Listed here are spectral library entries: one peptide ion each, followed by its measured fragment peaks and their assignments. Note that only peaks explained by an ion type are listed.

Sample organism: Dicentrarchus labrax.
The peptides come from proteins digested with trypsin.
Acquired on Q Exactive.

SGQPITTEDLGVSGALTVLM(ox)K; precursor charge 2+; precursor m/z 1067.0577
147.113 439 y(1)
273.119 622 b(3)
294.148 569 y(2)
370.172 457 b(4)
407.232 966 y(3)
483.257 433 b(5)
506.303 721 y(4)
607.349 570 y(5)
871.526 587 y(9)-CH4SO
935.526 794 y(9)
1027.612 617 y(11)-CH4SO
1091.610 958 y(11)
1140.696 431 y(12)-CH4SO
1319.724 639 y(13)
1549.814 539 y(15)
1586.863 482 y(16)-CH4SO
1650.861 999 y(16)
Estimated confidence: near certain